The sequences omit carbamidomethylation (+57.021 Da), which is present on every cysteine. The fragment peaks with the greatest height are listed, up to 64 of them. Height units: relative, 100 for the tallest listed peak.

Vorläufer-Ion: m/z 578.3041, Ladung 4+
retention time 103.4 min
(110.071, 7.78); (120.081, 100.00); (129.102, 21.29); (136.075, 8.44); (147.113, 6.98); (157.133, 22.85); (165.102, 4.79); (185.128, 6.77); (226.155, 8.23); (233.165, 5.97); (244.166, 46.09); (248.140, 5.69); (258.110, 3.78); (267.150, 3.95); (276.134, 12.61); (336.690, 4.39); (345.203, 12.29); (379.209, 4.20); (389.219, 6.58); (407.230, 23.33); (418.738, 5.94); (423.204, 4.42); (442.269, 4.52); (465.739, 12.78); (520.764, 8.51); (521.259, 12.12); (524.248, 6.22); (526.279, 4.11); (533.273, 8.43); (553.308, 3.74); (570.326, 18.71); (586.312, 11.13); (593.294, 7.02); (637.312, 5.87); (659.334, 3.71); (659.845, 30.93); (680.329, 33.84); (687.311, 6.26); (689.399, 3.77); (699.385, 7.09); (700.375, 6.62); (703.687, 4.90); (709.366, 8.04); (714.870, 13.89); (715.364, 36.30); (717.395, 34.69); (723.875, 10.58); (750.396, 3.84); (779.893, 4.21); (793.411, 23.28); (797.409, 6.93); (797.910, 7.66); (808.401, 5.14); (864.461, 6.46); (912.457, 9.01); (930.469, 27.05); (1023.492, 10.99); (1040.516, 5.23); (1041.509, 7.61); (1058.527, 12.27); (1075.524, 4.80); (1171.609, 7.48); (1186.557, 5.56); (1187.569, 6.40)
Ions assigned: 120.08 (Imm-F); 244.17 (y2); 715.36 (y12-17(2+)); 717.40 (b6); 680.33 (y6); 659.85 (y11(2+)); 930.47 (y8); 407.23 (y3); 793.41 (y7); 157.13 (a2); 129.10 (y1-18); 570.33 (b5); 714.87 (y12-18(2+)); 465.74 (y8(2+)); 276.13 (int QF); 1058.53 (y9); 521.26 (y9-17(2+)); 586.31 (y10(2+)); 723.88 (y12(2+)); 912.46 (y8-18); 520.76 (y9-18(2+)); 136.08 (Imm-Y); 533.27 (int KEQF); 226.16 (y2-18); 709.37 (y17(3+)); 110.07 (Imm-H); 797.91 (y13(2+) 13C); 1041.51 (y9-17); 1171.61 (y10); 699.39 (b6-18); 593.29 (y5); 147.11 (y1); 797.41 (y13(2+)); 185.13 (b2); 700.38 (b6-17); 389.22 (y3-18); 864.46 (b7); 248.14 (int QF-28); 1040.52 (y9-18); 442.27 (b4); 423.20 (int QFF); 379.21 (int LQH); 526.28 (int FLQH); 750.40 (b12-18(2+)); 258.11 (int EQ); 689.40 (a6)
Best hit: ALKEQFFQFLQHLSADYPK, secure, 99%
Elemental formula: C110H160N26O29; Error: +1.2 ppm; Intensity explained: 87%; Bond coverage: 15 of 18; Measured neutral mass: 2309.187 Da

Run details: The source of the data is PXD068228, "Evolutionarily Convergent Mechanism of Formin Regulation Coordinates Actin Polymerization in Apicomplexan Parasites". organism=Toxoplasma gondii ME49. Recorded for this sample: strain: ME49; extract: in-gel tryptic digest. Digestion was done with trypsin. MS/MS acquired on Orbitrap Eclipse.